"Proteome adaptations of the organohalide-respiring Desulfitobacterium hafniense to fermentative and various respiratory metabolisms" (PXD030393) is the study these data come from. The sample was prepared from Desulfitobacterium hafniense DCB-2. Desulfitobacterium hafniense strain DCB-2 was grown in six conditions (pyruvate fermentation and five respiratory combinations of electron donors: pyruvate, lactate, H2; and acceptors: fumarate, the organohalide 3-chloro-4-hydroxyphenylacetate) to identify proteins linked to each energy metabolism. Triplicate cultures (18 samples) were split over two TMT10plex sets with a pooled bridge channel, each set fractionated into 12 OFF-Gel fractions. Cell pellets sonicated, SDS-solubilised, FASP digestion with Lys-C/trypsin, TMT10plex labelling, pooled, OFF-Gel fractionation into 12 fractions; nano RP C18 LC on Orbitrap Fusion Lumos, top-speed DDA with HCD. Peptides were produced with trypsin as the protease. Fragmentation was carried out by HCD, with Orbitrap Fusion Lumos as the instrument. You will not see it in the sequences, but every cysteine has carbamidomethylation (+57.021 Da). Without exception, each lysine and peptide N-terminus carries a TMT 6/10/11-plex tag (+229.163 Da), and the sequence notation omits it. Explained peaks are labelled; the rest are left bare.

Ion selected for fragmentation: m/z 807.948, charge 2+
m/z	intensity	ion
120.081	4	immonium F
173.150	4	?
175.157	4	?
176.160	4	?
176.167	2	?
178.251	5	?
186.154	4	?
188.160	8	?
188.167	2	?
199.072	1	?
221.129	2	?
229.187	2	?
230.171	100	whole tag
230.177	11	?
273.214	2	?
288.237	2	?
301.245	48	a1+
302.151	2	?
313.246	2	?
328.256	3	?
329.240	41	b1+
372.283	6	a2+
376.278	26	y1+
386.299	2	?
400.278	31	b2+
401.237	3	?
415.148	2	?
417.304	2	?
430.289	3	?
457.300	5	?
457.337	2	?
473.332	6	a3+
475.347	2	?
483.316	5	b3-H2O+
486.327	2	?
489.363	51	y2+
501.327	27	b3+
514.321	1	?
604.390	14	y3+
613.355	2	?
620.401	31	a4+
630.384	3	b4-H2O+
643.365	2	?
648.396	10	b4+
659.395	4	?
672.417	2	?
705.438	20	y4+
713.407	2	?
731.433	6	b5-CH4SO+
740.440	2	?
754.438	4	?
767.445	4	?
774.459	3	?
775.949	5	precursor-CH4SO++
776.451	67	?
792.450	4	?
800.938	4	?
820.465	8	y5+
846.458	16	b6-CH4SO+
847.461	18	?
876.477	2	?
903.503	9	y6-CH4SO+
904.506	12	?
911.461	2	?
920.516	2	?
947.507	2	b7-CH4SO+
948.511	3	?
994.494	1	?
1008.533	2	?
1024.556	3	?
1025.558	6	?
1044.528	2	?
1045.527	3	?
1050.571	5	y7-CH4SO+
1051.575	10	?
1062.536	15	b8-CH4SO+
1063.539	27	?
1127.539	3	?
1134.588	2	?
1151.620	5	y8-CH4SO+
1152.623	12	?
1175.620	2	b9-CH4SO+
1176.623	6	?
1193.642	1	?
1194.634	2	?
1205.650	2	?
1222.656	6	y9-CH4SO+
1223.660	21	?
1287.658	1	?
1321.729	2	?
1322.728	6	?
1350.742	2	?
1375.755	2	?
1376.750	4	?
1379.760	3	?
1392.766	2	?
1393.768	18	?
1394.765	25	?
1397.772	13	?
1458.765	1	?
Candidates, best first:
1. VATFM[Oxidation]DTDLK (prob. 99%)
Backbone bonds with an ion: 9 of 9
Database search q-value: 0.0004
Organism: Desulfitobacterium hafniense
Precursor neutral mass: 1613.881 Da